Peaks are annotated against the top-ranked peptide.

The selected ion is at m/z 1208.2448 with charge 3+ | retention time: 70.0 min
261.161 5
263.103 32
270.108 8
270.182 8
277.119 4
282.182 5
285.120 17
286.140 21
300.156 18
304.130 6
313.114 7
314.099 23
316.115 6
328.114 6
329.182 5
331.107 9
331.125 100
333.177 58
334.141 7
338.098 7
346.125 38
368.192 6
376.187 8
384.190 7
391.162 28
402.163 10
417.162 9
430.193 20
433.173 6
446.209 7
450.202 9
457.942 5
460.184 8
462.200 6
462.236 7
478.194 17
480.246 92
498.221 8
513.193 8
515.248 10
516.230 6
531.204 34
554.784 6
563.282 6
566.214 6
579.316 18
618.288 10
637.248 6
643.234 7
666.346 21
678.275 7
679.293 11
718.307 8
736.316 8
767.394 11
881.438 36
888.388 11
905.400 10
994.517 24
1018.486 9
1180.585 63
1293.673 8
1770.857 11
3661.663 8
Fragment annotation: 333.177 is y_3, 480.246 is y_4, 579.316 is y_5, 666.346 is y_6, 767.394 is y_7, 881.438 is y_8, 994.517 is y_9, 1180.585 is y_11, 1293.673 is y_12, 1770.857 is y_16, 402.163 is b_4, 531.204 is b_5, 678.275 is b_6, 905.400 is b_9, 1018.486 is b_10, 462.236 is y_4-18, 270.108 is b_3-18, 513.193 is b_5-18, 261.161 is internal FI, 263.103 is internal DF, 270.182 is internal GVL, 277.119 is internal EF, 286.140 is internal DAV, 300.156 is internal IGE, 313.114 is internal SEN-18, 316.115 is internal EDA, 328.114 is internal TED-18, 329.182 is internal INT, 331.125 is internal SEN, 334.141 is internal FDA, 346.125 is internal TED, 376.187 is internal DFI, 391.162 is internal NEF, 417.162 is internal TEDA, 430.193 is internal VSQD, 462.200 is internal NEFA, 478.194 is internal SQDF
Candidate: ASENEFAGVLGYTEDAVVSQDFIGEINTSVFDAK (probable, 90%)
Modifications: none; Theoretical neutral mass: 3621.6999 Da; Matched intensity: 77%; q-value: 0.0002; Observed mass: 3621.713 Da; Stretches of unproven order: A1-N4, A7-V9, G11-V18, S19-F22, G24-E25, D32-K34

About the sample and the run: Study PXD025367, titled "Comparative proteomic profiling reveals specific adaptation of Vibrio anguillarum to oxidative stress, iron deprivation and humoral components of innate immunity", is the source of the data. The sample analysed here came from Vibrio anguillarum. The study examines how the fish pathogen Vibrio anguillarum adapts its proteome to conditions mimicking vibriosis: growth phase, oxidative stress, iron limitation and exposure to salmon serum (complement). Cell pellets and secretomes were profiled by label-free proteomics. Digestion of the proteins employed trypsin. Instrument used: Q Exactive. Fragmentation used: HCD.